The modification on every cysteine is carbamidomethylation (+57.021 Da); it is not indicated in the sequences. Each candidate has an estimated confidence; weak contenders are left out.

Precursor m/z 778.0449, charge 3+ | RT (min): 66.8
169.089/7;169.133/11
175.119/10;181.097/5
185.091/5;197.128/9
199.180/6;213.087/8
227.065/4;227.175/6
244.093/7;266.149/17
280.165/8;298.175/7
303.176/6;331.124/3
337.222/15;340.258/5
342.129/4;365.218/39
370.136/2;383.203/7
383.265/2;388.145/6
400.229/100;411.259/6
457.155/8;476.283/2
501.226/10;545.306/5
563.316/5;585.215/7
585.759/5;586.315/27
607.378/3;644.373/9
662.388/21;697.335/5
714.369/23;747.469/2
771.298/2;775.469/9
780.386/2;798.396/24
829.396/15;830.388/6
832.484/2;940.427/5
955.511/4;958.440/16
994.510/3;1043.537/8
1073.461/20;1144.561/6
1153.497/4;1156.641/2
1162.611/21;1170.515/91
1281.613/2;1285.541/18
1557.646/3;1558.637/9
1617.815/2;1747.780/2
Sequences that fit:
#1 PAPVPTVLGSQDPDEDQWPGAR, almost certain
PTMs: none
Formula: C102H154N28O35
Calculated monoisotopic mass: 2331.1131 Da
Precursor error: -0.1 ppm
Matched intensity: 83%
Backbone bonds with an ion: 16 of 21
From protein: Uncharacterized protein (SMACR_03236, A0A8S9A1E8)
Protein positions: 388-409
Observed mass: 2331.113 Da
Fragment ions:
m/z 175.119: y1
m/z 303.176: y3
m/z 400.229: y4
m/z 586.315: y5
m/z 714.369: y6
m/z 829.396: y7
m/z 958.440: y8
m/z 1073.461: y9
m/z 1170.515: y10
m/z 585.759: y10++
m/z 1285.541: y11
m/z 1557.646: y14
m/z 266.149: b3
m/z 365.218: b4
m/z 563.316: b6
m/z 662.388: b7
m/z 775.469: b8
m/z 832.484: b9
m/z 1162.611: b12
m/z 383.203: y4-NH3
m/z 697.335: y6-NH3
m/z 940.427: y8-H2O
m/z 1153.497: y10-NH3
m/z 545.306: b6-H2O
m/z 644.373: b7-H2O
m/z 337.222: a4
m/z 169.133: internal PV-CO
m/z 185.091: internal DP-CO
m/z 197.128: internal PV
m/z 213.087: internal DP
m/z 244.093: internal QD
m/z 280.165: internal VPT-H2O
m/z 298.175: internal VPT
m/z 331.124: internal SQD
m/z 342.129: internal PDE
m/z 388.145: internal GSQD
m/z 411.259: internal PTVL
m/z 457.155: internal DPDE
m/z 585.215: internal PDEDQ
m/z 607.378: internal PVPTVL
m/z 771.298: internal PDEDQW

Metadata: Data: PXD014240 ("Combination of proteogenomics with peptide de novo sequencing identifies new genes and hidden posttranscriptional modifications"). The material is from Sordaria macrospora. The sample: strain: R19027 (wild type); genotype: wild type; genome: PRJNA391581; material: mycelium; time: 7 days; medium: BMM liquid medium; method: trypsin digestion, pH 8. Proteolytic enzyme: trypsin.